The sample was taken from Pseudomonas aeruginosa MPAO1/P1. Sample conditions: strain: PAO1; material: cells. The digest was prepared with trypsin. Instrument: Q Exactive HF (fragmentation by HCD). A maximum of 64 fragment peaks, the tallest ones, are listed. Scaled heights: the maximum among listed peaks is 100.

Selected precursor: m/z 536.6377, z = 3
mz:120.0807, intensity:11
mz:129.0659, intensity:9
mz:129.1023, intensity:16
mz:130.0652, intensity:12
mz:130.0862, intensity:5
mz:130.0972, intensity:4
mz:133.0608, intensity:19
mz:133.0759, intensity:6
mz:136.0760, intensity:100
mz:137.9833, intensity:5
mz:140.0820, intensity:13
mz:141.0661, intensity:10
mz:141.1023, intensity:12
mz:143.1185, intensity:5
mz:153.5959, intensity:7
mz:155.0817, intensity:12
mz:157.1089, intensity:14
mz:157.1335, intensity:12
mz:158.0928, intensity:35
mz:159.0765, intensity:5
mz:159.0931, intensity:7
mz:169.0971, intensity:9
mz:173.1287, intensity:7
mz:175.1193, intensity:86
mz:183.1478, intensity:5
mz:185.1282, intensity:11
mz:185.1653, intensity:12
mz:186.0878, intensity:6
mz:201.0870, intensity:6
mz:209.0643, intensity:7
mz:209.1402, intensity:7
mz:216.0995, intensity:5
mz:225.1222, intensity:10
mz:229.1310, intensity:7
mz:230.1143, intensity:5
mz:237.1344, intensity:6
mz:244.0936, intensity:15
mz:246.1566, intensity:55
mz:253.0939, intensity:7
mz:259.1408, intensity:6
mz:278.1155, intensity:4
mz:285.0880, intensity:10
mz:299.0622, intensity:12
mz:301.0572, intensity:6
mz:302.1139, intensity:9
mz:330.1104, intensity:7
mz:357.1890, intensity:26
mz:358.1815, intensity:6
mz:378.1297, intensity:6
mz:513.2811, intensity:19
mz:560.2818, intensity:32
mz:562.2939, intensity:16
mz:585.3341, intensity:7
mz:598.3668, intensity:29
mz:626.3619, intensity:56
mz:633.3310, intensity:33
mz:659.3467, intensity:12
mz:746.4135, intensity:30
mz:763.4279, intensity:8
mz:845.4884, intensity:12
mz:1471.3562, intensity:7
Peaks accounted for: 157.1089: y1-H2O+, 158.0928: y1-NH3+, 159.0931: y1-NH3+ M+1, 175.1193: y1+, 230.1143: internal-AAS, 259.1408: y2-NH3+, 513.2811: b4+, 562.2939: y5+, 598.3668: a5+, 626.3619: b5+, 633.3310: y6+, 746.4135: y7+, 763.4279: b6+, 845.4884: y8+
Leading candidate: RLENLHVLAASQTR (prob. 99%)
Chemical formula: C68H118N24O21
Theoretical neutral mass: 1606.8903 Da
Share of listed intensity explained: 38%
Bonds covered: 7 of 13
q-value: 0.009